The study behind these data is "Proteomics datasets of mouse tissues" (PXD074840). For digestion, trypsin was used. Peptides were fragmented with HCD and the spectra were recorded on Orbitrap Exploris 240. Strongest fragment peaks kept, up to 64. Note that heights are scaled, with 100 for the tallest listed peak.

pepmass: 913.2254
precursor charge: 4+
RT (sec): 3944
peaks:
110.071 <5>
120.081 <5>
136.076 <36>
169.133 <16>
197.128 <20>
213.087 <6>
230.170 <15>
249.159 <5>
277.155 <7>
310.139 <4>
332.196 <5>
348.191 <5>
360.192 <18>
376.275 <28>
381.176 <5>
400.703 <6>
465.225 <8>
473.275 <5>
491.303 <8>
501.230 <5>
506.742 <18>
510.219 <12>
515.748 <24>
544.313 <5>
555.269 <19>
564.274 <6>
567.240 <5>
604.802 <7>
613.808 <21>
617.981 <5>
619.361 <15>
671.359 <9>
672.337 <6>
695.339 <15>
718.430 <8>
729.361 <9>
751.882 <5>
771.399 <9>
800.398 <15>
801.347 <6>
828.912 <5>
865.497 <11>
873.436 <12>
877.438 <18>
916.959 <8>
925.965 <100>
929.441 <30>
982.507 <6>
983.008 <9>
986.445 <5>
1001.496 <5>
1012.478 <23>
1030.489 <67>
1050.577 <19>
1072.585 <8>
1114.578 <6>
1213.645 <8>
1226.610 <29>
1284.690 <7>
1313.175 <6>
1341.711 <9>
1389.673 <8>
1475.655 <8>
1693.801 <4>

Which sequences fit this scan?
{"(tmt)-SPEEGAETPVYLALLPPDAEGPHGQFVQDK(tmt)": "99%"}

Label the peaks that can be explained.
110.07 [immonium H] | 120.08 [immonium F] | 136.08 [immonium Y] | 169.13 [internal PV-28] | 197.13 [internal PV] | 213.09 [internal PD] | 230.17 [tag ion] | 249.16 [internal YL-28] | 277.16 [internal YL] | 310.14 [internal PPD] | 348.19 [internal YLA] | 360.19 [internal PVY] | 376.28 [y1] | 381.18 [internal PPDA] | 473.28 [internal PVYL] | 491.30 [y2] | 510.22 [internal PPDAE] | 544.31 [internal PVYLA] | 567.24 [internal PPDAEG] | 619.36 [y3] | 671.36 [y10^2] | 672.34 [b4] | 718.43 [y4] | 729.36 [b5] | 771.40 [y12^2] | 800.40 [b6] | 828.91 [y13^2] | 865.50 [y5] | 877.44 [y14^2] | 916.96 [y15-18^2] | 925.97 [y15^2] | 929.44 [b7] | 982.51 [y16^2] | 983.01 [y16^2+i] | 1012.48 [b8-18] | 1030.49 [b8] | 1050.58 [y7] | 1226.61 [b10] | 1284.69 [y9] | 1341.71 [y10] | 1389.67 [b11]

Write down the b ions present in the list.
b4, b5, b6, b7, b8, b10 and b11.

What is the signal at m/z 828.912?
m/z 828.912 = y13^2; the last 13 residues (DAEGPHGQFVQDK), charge 2+.

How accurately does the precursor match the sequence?
The error is +0.2 ppm relative to the theoretical m/z of 913.2252.